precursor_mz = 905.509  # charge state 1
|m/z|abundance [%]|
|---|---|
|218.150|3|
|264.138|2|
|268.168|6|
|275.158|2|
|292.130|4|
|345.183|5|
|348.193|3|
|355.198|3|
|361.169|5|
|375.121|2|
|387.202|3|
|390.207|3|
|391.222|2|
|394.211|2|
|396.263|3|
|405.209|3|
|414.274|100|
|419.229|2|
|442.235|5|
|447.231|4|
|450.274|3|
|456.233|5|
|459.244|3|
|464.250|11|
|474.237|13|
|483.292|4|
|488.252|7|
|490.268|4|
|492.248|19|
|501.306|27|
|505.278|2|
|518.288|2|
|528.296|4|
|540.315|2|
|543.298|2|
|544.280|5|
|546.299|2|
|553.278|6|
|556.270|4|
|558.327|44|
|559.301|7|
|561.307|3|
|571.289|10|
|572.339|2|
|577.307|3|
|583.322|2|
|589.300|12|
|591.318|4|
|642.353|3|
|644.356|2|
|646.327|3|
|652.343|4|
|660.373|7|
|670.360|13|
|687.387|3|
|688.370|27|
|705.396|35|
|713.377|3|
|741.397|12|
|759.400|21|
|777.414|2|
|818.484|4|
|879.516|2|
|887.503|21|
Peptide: SLFGSPVAK
Conf.: 99%
Modified residues: none | Theoretical neutral mass: 904.5018 Da | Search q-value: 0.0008 | From protein: Myocardin-related transcription factor B (MRTFB, Q9ULH7) | Measured neutral mass: 904.502 Da | Stretches of unproven order: none
Interpreted peaks:
218.150,y(2)
414.274,y(4)
501.306,y(5)
558.327,y(6)
705.396,y(7)
818.484,y(8)
348.193,b(3)
492.248,b(5)
589.300,b(6)
688.370,b(7)
759.400,b(8)
396.263,y(4)-H2O
483.292,y(5)-H2O
540.315,y(6)-H2O
687.387,y(7)-H2O
387.202,b(4)-H2O
474.237,b(5)-H2O
571.289,b(6)-H2O
670.360,b(7)-H2O
741.397,b(8)-H2O
464.250,a(5)
561.307,a(6)
660.373,a(7)
887.503,p-H2O
268.168,internal PVA
292.130,internal FGS
355.198,internal SPVA
405.209,internal LFGS

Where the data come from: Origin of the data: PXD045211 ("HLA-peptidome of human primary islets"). The sample under study is from Homo sapiens. Conditions of this sample: material: pancreatic islets; clinical group: non-diabetic donor; treatment: none (untreated); extract: HLA class I-bound peptides (W6/32 immunoprecipitation). No protease was added before measurement. Data were collected on timsTOF SCP.